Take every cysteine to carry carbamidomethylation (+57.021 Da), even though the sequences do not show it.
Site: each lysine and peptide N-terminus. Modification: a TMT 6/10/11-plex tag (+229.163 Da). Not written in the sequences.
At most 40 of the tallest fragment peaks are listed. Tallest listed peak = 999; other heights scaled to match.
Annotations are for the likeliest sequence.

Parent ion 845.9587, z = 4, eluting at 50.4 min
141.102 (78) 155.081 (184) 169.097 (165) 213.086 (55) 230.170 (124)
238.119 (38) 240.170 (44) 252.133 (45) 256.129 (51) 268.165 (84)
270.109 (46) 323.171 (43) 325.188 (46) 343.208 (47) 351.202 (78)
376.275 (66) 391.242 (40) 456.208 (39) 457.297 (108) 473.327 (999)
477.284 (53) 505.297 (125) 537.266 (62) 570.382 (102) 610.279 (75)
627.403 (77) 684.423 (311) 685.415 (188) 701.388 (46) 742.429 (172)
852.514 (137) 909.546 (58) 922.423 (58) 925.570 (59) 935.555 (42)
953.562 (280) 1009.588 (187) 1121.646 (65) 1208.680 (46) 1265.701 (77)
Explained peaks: 376.28 -> y1+ +K | 473.33 -> y2+ +P | 343.21 -> y4++ +PD | 742.43 -> y5+ +G | 1009.59 -> y8+ +PGL | 505.30 -> y8++ | 457.30 -> b3+ +AGV | 570.38 -> b4+ +L | 627.40 -> b5+ +G | 684.42 -> b6+ +G | 852.51 -> b8+ +PA | 953.56 -> b9+ +T | 1121.65 -> b11+ +PA | 1208.68 -> b12+ +S | 1265.70 -> b13+ +G | 935.56 -> b9-H2O+ | 925.57 -> a9+ | 141.10 -> int(PA-CO) | 155.08 -> int(GP) | 169.10 -> int(PA) | 213.09 -> int(PD) | 238.12 -> int(PAS-H2O) | 252.13 -> int(PGP) | 256.13 -> int(PAS) | 268.17 -> int(PAV) | 270.11 -> int(GPD) | 323.17 -> int(PGPA) | 325.19 -> int(LGGP) | 456.21 -> int(PASAE) | 537.27 -> int(PGLGPD) | 230.17 -> intact tag
Proposed sequence: AGVLGGPATPASGPGPASAEPAVTEPGLGPDPK [probable]
Modifications: only the fixed ones | Elemental formula: C144[13C]8H244N36[15N]2O48 | Calculated mass: 3379.8029 Da | Precursor mass error: +0.8 ppm | Intensity explained: 86% | Cleavages seen: 14 of 32 | Protein match: DNA methyltransferase 1-associated protein 1 (DMAP1, Q9NPF5) | Precursor neutral mass: 3379.806 Da

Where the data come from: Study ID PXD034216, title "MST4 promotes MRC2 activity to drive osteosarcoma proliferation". Species: Homo sapiens. Conditions of this sample: strain: SaOS-2; material: osteosarcoma cells; tmt mix: MST4 overexpression and empty vector control, three replicates each. Proteolytic enzyme: trypsin. The instrument was Orbitrap Fusion, and the fragmentation method was HCD.